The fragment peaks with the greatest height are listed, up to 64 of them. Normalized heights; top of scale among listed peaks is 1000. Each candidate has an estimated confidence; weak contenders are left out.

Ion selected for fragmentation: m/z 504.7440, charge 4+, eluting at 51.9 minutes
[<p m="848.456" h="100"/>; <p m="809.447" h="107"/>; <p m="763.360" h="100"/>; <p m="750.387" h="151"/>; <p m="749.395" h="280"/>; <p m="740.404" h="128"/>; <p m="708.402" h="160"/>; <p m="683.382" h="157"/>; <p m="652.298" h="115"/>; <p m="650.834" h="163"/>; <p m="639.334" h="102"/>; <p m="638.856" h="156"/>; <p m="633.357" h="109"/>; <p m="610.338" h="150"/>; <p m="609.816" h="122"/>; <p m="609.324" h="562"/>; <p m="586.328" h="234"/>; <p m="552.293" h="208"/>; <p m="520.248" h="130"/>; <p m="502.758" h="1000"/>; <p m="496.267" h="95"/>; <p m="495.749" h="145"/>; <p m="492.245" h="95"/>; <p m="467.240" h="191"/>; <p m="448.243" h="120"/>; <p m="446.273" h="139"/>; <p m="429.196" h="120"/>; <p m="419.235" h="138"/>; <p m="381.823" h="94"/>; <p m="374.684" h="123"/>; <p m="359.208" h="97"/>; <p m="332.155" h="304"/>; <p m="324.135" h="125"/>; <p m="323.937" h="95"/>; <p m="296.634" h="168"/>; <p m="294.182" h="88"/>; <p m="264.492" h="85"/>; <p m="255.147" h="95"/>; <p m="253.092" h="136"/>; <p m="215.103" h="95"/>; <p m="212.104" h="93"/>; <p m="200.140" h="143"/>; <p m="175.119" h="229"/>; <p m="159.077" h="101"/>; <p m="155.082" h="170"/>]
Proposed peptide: DHASIQM[Oxidation]NVAEVDRTTGR (very likely, 90%)
Mods: oxidation on M7; Chemical formula: C80H134N28O31S; Theoretical neutral mass: 2014.9491 Da; Bond coverage: 8 of 17; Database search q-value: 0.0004; Observed mass: 2014.947 Da
Peak assignments: 502.758 is y9++, 609.324 is y11++, 175.119 is y1+, 552.293 is y10++, 467.240 is y8++, 253.092 is b2+, 324.135 is b3+, 652.298 is b6+

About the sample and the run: The sample was prepared from Mus musculus. The peptides come from proteins digested with trypsin. Fragment spectra were generated by HCD and measured on Orbitrap Exploris 480.